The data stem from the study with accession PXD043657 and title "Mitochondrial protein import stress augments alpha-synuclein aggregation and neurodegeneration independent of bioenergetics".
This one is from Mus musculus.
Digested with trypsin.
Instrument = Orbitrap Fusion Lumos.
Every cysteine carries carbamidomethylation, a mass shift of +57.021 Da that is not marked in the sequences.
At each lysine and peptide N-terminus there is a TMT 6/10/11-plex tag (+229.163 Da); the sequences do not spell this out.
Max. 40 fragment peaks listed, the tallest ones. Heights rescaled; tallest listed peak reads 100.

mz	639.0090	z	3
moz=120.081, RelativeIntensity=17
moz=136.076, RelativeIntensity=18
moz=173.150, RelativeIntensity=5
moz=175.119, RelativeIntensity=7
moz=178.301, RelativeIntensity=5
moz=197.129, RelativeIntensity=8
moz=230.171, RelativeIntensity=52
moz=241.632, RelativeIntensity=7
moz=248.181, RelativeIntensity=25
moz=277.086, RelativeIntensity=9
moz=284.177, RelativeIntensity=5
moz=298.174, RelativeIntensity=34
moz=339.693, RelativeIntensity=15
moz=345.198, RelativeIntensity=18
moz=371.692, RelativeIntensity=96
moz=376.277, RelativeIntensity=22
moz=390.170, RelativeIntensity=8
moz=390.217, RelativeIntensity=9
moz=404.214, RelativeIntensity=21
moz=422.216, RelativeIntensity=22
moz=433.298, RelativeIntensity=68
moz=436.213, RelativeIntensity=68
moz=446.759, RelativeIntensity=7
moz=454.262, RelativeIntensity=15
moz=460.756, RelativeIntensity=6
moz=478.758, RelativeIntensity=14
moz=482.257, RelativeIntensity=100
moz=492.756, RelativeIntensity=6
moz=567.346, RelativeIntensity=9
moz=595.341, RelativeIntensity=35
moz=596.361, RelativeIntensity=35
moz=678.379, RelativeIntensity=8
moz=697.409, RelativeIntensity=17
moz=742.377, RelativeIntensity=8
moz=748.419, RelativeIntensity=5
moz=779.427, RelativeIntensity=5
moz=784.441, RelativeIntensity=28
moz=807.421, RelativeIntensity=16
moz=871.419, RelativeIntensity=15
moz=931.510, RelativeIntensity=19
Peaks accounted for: 120.081 imm F | 136.076 imm Y | 230.171 cleaved tag | 241.632 b2²⁺ | 277.086 internal M[Oxidation]E | 298.174 b3²⁺ | 345.198 b1 | 371.692 b4²⁺ | 376.277 y1 | 390.170 internal IM[Oxidation]E | 433.298 y2 | 436.213 b5²⁺ | 454.262 a2 | 482.257 b2 | 492.756 b6²⁺ | 567.346 a3 | 595.341 b3 | 596.361 y3 | 678.379 b4-CH4SO | 697.409 y4 | 742.377 b4 | 784.441 y5 | 807.421 b5-CH4SO | 871.419 b5 | 931.510 y6
Leading candidate: DHIM[Oxidation]EIFSTYGK
Assignment confidence: 99%
Lower-ranked matches: none close
Modified residues: oxidation on M4
Share of listed intensity explained: 82%
Protein: RNA-binding protein with serine-rich domain 1 (Rnps1, Q99M28)
Organism: Mus musculus
Precursor neutral mass: 1914.005 Da
Residues the ladder does not order: none